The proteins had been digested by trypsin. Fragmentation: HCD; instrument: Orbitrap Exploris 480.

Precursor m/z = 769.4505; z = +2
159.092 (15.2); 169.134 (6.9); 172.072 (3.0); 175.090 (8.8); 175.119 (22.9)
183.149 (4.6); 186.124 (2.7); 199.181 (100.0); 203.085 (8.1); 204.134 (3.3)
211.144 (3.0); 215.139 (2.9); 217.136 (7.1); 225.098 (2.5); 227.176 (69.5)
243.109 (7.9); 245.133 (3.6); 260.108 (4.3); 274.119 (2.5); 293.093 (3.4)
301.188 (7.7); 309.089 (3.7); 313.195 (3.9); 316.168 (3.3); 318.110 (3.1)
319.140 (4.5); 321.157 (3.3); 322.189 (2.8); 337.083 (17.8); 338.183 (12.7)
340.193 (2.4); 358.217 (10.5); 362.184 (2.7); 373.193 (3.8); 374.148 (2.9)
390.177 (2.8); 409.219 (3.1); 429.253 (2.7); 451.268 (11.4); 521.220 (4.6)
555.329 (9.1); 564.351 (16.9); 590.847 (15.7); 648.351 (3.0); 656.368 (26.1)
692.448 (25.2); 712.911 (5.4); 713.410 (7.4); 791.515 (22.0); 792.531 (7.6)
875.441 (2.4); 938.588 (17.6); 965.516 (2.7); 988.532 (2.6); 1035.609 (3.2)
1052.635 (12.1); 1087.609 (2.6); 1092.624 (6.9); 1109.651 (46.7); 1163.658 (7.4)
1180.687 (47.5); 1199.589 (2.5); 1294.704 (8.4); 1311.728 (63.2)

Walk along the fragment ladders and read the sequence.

The precursor ion at m/z 769.4505 carries charge 2+, so its neutral mass is 1536.886 Da.

Reading from the C-terminal end, the y series starts at water plus a proton (19.018):
y1 175.119: +156.101 = R
y2 338.183: +163.064 = Y
y3 451.268: +113.085 = L/I
y4 564.351: +113.083 = L/I
y5 692.448: +128.097 = K
y6 791.515: +99.067 = V
y7 938.588: +147.073 = F
y8 1052.635: +114.047 = N
y9 1109.651: +57.016 = G
y10 1180.687: +71.036 = A
y11 1311.728: +131.041 = M
The whole peptide (MH+) lies 226.17 above the last y ion, matching a gap consistent with L/I + L/I

b series (read from the N-terminus; start 1.007, a proton):
b2 227.176: +226.169 = a gap consistent with L/I + L/I
b3 358.217: +131.041 = M
b4 429.253: +71.036 = A

That gives [gap 226.169]MAGNFVKLLYR; these steps do not settle the rest. L is written for L/I.

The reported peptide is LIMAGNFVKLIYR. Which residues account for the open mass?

LI accounts for the 226.169 gap (calc. 226.168).
Peptide mass: 1536.885 Da (calculated).

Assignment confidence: almost certain
Peak annotations: {"internal GN": 172.072, "internal MA-CO": 175.090, "y1": 175.119, "a2": 199.181, "internal MA": 203.085, "internal IM-CO": 217.136, "b2": 227.176, "internal AGN": 243.109, "internal IM": 245.133, "internal MAG": 260.108, "internal IMA": 316.168, "internal GNF": 319.140, "y2-NH3": 321.157, "y2": 338.183, "b3": 358.217, "internal IMAG": 373.193, "internal MAGN": 374.148, "internal AGNF": 390.177, "b4": 429.253, "y3": 451.268, "y9^2": 555.329, "y4": 564.351, "y10^2": 590.847, "y11^2": 656.368, "y5": 692.448, "y12^2": 712.911, "y12^2 isotope": 713.410, "y6": 791.515, "y7": 938.588, "y8-NH3": 1035.609, "y8": 1052.635, "y9-NH3": 1092.624, "y9": 1109.651, "y10-NH3": 1163.658, "y10": 1180.687, "y11-NH3": 1294.704, "y11": 1311.728}